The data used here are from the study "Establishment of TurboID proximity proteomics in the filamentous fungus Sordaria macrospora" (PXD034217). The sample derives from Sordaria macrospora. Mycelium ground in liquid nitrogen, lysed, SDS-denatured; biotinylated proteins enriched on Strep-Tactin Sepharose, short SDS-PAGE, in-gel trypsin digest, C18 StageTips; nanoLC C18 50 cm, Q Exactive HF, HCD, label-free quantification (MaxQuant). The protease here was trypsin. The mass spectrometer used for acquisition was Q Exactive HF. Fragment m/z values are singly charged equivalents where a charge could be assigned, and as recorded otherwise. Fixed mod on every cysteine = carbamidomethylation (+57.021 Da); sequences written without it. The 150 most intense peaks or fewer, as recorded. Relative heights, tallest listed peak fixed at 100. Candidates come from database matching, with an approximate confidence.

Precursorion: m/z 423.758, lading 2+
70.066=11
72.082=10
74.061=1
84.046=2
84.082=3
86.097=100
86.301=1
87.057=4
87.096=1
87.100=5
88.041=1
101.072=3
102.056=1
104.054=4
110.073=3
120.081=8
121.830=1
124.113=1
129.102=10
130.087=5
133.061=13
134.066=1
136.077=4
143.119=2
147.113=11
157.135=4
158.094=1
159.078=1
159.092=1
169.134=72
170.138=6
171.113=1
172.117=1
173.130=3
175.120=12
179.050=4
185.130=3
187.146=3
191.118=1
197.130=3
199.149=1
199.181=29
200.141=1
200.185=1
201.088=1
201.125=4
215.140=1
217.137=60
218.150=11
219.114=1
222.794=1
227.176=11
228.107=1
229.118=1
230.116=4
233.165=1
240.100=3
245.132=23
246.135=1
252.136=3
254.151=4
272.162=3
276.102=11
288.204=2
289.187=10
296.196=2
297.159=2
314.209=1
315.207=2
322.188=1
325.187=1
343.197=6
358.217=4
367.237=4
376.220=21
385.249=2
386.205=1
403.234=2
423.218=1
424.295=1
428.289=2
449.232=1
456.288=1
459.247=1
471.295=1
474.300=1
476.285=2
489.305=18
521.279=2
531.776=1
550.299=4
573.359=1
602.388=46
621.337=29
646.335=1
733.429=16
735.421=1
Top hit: LMLLSAAK [99%]
Modifications: none; Matched intensity: 59%; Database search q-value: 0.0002; Protein: ABC transporter domain-containing protein (SMACR_06701, A0A8S8ZTT0); Protein positions: 269-276; Protein's organism: Sordaria macrospora; Neutral mass: 845.501 Da; Residues whose order the peaks leave open: none
Marked peaks: 147.113 -> y1; 218.150 -> y2; 289.187 -> y3; 376.220 -> y4; 489.305 -> y5; 602.388 -> y6; 733.429 -> y7; 245.132 -> b2; 358.217 -> b3; 129.102 -> y1-H2O; 130.087 -> y1-NH3; 200.141 -> y2-H2O; 201.125 -> y2-NH3; 272.162 -> y3-NH3; 217.137 -> a2; 159.078 -> int. SA; 199.181 -> int. LL-CO; 227.176 -> int. LL; 230.116 -> int. SAA; 296.196 -> int. LLS-H2O; 314.209 -> int. LLS; 343.197 -> int. LSAA; 385.249 -> int. LLSA; 84.082 -> K-NH3 immonium; 86.097 -> L/I immonium; 104.054 -> M immonium; 200.185 -> int. LL-CO isotope; 246.135 -> b2 isotope